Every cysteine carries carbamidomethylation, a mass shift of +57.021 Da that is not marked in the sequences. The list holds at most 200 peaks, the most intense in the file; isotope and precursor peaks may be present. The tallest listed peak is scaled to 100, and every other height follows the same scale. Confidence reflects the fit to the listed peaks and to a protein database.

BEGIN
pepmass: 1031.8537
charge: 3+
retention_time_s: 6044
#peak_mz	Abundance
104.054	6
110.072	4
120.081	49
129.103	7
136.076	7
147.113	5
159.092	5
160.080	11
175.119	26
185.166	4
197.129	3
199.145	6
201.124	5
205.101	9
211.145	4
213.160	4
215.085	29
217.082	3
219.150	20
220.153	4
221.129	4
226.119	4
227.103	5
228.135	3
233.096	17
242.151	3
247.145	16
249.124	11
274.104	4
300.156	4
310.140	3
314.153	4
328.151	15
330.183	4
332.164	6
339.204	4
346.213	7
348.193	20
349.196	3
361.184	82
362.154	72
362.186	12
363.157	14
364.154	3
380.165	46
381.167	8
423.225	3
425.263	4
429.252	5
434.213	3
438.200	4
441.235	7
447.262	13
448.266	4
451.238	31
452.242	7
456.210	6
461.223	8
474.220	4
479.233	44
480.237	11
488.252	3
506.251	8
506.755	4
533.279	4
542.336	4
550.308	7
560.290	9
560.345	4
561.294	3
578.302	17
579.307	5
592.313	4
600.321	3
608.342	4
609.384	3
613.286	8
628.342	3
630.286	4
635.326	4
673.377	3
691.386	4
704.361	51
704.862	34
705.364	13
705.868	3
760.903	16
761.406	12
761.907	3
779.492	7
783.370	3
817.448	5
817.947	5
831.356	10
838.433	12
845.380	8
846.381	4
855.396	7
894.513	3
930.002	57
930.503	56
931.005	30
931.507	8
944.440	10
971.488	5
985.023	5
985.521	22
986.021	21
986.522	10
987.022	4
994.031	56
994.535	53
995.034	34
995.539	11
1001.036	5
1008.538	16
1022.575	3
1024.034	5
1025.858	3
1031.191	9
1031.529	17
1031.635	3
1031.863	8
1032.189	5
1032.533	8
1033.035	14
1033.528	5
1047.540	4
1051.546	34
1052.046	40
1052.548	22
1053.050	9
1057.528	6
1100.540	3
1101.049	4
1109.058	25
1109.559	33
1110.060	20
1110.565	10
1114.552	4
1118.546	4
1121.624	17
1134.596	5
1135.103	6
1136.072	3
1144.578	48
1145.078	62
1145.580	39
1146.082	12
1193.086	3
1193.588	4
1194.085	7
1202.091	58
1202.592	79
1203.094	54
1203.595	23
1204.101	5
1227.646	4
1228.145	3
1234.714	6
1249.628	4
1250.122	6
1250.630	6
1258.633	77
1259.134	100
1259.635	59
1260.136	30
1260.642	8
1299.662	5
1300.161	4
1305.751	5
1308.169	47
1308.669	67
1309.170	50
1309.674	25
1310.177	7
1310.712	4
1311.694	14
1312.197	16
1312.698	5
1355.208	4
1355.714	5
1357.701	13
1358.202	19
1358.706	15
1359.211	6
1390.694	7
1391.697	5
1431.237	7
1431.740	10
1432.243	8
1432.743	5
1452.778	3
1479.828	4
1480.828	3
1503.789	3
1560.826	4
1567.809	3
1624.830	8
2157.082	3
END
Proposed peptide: MTFVVLDADDQPQLLPWIRPQPGDGER
Assignment confidence: secure
Formula: C138H213N37O42S
Precursor mass error: +0.1 ppm
Share of listed intensity explained: 83%
Bonds covered: 18 of 26
Protein's organism: Homo sapiens
Residues whose order the peaks leave open: M1-T2, P12-Q13, P16-I18, P20-Q21, P22-D24, G25-E26
Explained peaks:
M immonium 104.054
F immonium 120.081
W immonium 159.092
y1 175.119
int. VL-28 185.166
int. VV 199.145
a2 205.101
int. LP 211.145
int. VL 213.160
b2-18 215.085
int. FV-28 219.150
int. FV-28 isotope 220.153
int. TF-28 221.129
int. QP 226.119
b2 233.096
int. QL 242.151
int. FV 247.145
int. TF 249.124
int. LDA 300.156
int. TFV-18 330.183
int. PQL 339.204
int. FVV 346.213
int. TFV 348.193
int. TFV isotope 349.196
y3 361.184
b3-18 362.154
y3 isotope 362.186
b3-18 isotope 363.157
b3 380.165
b3 isotope 381.167
int. TFVV 447.262
int. TFVV isotope 448.266
a4 451.238
a4 isotope 452.242
b4-18 461.223
b4 479.233
b4 isotope 480.237
y9^2+ 506.251
y9^2+ isotope 506.755
a5 550.308
b5-18 560.290
b5-18 isotope 561.294
b5 578.302
b5 isotope 579.307
y6 630.286
b6-18 673.377
b6 691.386
y12^2+ 704.361
y12^2+ isotope 704.862
y12^2+ 2nd isotope 705.364
y12^2+ 3rd isotope 705.868
y13^2+ 760.903
y13^2+ isotope 761.406
y13^2+ 2nd isotope 761.907
y14^2+ 817.448
y14^2+ isotope 817.947
y8 855.396
y16^2+ 930.002
y16^2+ isotope 930.503
y16^2+ 2nd isotope 931.005
y16^2+ 3rd isotope 931.507
y17-18^2+ 985.023
y17-17^2+ 985.521
y17-17^2+ isotope 986.021
y17-17^2+ 2nd isotope 986.522
y17-17^2+ 3rd isotope 987.022
y17^2+ 994.031
y17^2+ isotope 994.535
y17^2+ 2nd isotope 995.034
y17^2+ 3rd isotope 995.539
parent-18^3+ 1025.858
y18^2+ 1051.546
y18^2+ isotope 1052.046
y18^2+ 2nd isotope 1052.548
y18^2+ 3rd isotope 1053.050
y19-17^2+ 1100.540
y19-17^2+ isotope 1101.049
y19^2+ 1109.058
y19^2+ isotope 1109.559
y19^2+ 2nd isotope 1110.060
y19^2+ 3rd isotope 1110.565
y20-17^2+ 1136.072
y20^2+ 1144.578
y20^2+ isotope 1145.078
y20^2+ 2nd isotope 1145.580
y20^2+ 3rd isotope 1146.082
y21-18^2+ 1193.086
y21-18^2+ isotope 1193.588
y21-18^2+ 2nd isotope 1194.085
y21^2+ 1202.091
y21^2+ isotope 1202.592
y21^2+ 2nd isotope 1203.094
y21^2+ 3rd isotope 1203.595
y22-18^2+ 1249.628
y22-17^2+ 1250.122
y22-17^2+ isotope 1250.630
y22^2+ 1258.633
y22^2+ isotope 1259.134
y22^2+ 2nd isotope 1259.635
y22^2+ 3rd isotope 1260.136
y23-17^2+ 1299.662
y23-17^2+ isotope 1300.161
y23^2+ 1308.169
y23^2+ isotope 1308.669
y23^2+ 2nd isotope 1309.170
y23^2+ 3rd isotope 1309.674
y24^2+ 1357.701
y24^2+ isotope 1358.202
y24^2+ 2nd isotope 1358.706
y24^2+ 3rd isotope 1359.211
y12-17 1390.694
y12-17 isotope 1391.697
y25^2+ 1431.237
y25^2+ isotope 1431.740
y25^2+ 2nd isotope 1432.243
y25^2+ 3rd isotope 1432.743
Apparently also in the isolation window: EGSLSPASVGSDTLSDLGISSLQDGLALHIR/3 at m/z 1032.53, with b3 274.104, y3 425.263, b5 474.220, y5 609.384, y7 779.492, y8 894.513, y9 1022.575, y14 1479.828

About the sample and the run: This one is from Homo sapiens. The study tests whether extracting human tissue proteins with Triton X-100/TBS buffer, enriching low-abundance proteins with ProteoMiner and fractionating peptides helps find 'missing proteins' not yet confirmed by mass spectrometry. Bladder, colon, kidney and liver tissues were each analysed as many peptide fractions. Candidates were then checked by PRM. Experimental condition: material: bladder tissue; method: LC-MS/MS, Q Exactive HF. Spectra were acquired by HCD fragmentation.